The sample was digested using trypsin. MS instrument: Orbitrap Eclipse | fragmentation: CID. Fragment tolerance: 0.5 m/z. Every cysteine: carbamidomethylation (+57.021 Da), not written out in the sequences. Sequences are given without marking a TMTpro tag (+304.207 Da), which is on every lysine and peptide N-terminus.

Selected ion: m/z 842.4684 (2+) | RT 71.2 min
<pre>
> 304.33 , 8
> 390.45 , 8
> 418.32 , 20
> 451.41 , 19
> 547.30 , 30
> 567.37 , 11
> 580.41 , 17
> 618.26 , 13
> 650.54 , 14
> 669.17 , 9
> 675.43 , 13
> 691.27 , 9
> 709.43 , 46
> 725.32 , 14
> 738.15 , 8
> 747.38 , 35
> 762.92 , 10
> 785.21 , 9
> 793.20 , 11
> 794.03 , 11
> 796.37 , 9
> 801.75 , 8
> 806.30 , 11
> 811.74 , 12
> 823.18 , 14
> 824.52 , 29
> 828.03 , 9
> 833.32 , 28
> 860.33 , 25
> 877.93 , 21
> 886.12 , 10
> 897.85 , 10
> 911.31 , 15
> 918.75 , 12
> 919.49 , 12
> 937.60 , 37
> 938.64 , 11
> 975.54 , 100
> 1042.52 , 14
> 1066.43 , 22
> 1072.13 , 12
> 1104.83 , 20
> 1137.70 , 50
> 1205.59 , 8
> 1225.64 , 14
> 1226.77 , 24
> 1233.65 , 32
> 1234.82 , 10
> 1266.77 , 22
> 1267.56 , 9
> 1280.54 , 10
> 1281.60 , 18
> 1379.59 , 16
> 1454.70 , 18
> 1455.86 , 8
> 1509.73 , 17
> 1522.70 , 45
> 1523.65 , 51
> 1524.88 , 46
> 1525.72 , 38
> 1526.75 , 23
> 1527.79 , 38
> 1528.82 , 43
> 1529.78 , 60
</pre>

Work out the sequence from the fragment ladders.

The neutral mass of the precursor (m/z 842.4684, 2+) is 1682.922 Da.

The y series is read from the C-terminus and starts from water plus a proton (19.018):
y1 451.41: +432.39 = K(+304.21)
y2 580.41: +129.00 = E
y3 709.43: +129.02 = E
y4 824.52: +115.09 = D
y5 937.60: +113.08 = L/I
y6 1066.43: +128.83 = E
y7 1137.70: +71.27 = A
y8 1266.77: +129.07 = E
Delta mass, final y ion to intact peptide (MH+): 417.16 = L/I with the terminal +304.21

b series read N-terminus first; origin at a proton (1.007):
b1 418.32: +417.31 = L/I with the terminal +304.21
b2 547.30: +128.98 = E
b3 618.26: +70.96 = A
b4 747.38: +129.12 = E
b6 975.54: +228.16 = a gap that may be D + L/I, or E + V, or M + P, or N + N (this step gives no order)
b8 1233.65: +258.11 = a mass that would fit E + E
Gap from the last b ion to MH+ - H2O: 432.27 = K(+304.21)

Peptide match LEAELDEEK; calc. mass 1682.922 Da. Telling L from I takes more than these masses.

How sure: firm, 99%
Fragment ions:
451.41 → y1
580.41 → y2
709.43 → y3
824.52 → y4
937.60 → y5
1066.43 → y6
1137.70 → y7
1266.77 → y8
418.32 → b1
547.30 → b2
618.26 → b3
747.38 → b4
975.54 → b6
1233.65 → b8
919.49 → y5-18
390.45 → a1
833.32 → precursor-18^2
938.64 → y5 M+1
1234.82 → b8 M+1